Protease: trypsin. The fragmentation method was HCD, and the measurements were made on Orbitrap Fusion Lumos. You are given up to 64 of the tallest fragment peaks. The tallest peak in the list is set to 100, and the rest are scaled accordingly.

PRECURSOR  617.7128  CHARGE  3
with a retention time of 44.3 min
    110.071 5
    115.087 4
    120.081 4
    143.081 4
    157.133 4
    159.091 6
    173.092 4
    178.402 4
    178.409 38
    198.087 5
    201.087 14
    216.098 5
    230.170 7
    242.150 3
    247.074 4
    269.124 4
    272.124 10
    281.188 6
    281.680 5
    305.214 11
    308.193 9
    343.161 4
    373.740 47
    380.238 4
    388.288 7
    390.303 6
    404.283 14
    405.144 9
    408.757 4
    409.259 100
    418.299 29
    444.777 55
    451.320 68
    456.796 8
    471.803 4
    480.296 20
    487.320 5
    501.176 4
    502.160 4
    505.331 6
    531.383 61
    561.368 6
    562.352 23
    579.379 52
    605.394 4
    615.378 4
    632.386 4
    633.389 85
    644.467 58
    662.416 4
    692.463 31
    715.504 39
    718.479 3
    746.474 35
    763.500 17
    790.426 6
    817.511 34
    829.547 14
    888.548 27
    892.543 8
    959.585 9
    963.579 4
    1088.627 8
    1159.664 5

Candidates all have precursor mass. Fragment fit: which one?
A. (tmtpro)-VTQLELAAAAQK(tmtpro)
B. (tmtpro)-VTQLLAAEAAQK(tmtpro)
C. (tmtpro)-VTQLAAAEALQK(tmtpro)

It's C: (tmtpro)-VTQLAAAEALQK(tmtpro). How many b and y ions does each candidate match? 6 for A, 6 for B and 15 for C.

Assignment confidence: 99%
Fragment assignments: {"451.320": "y1", "579.379": "y2", "692.463": "y3", "763.500": "y4", "892.543": "y5", "963.579": "y6", "404.283": "b1", "505.331": "b2", "633.389": "b3", "746.474": "b4", "817.511": "b5", "888.548": "b6", "959.585": "b7", "1088.627": "b8", "1159.664": "b9", "561.368": "y2-H2O", "562.352": "y2-NH3", "281.680": "y2-NH3²⁺", "373.740": "y4-NH3²⁺", "487.320": "b2-H2O", "615.378": "b3-H2O", "605.394": "a3", "718.479": "a4", "115.087": "internal AA-CO", "143.081": "internal AA", "173.092": "internal AE-CO", "201.087": "internal AE", "242.150": "internal QL", "272.124": "internal AAE", "343.161": "internal AAAE", "305.214": "tag ion"}